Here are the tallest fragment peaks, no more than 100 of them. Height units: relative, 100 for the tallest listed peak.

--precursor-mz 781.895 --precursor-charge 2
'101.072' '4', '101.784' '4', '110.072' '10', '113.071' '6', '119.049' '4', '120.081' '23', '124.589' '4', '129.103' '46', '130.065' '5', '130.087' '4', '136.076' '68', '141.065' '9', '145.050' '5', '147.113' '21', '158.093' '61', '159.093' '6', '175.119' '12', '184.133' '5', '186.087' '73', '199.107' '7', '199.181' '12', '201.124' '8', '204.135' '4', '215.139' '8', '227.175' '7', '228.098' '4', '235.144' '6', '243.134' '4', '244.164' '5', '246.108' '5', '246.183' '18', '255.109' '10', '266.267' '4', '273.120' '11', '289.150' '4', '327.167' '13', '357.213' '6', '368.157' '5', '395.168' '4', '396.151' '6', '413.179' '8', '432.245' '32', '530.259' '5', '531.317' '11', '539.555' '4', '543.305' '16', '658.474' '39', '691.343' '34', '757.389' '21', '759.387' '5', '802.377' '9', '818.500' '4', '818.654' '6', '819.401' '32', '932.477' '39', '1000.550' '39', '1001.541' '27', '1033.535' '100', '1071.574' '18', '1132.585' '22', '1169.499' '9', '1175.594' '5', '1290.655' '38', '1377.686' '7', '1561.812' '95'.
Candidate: NASGTVTLQC(cam)VGEVK
Confidence: 99%
Elemental formula: C64H111N19O24S
Calculated monoisotopic mass: 1561.7770 Da
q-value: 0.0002
From protein: ribose-phosphate diphosphokinase (Tb05.26K5.180, Q57ZX2)
Taxon: Trypanosoma brucei
Observed mass: 1561.775 Da
Peak identities: immonium Q (101.072); y1-H2O (129.103); y1-NH3 (130.087); y1 (147.113); a2 (158.093); b2 (186.087); TV internal (201.124); TL internal (215.139); SGT-H2O internal (228.098); SGT internal (246.108); y2 (246.183); b3-H2O (255.109); b3 (273.120); y3-H2O (357.213); b5-H2O (413.179); y4 (432.245); b6 (530.259); y5 (531.317); y6 (691.343); y7-NH3 (802.377); y7 (819.401); y8 (932.477); y9 (1033.535); y10 (1132.585); y12 (1290.655); y13 (1377.686)

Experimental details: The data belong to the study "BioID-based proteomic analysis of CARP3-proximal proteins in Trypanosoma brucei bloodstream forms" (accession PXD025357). The sample was obtained from Trypanosoma brucei. Conditions of this sample: material: cells; time: bloodstream form. Digest: trypsin. These spectra were measured on Q Exactive. Charge deconvolution was applied to those fragments whose charge was readable.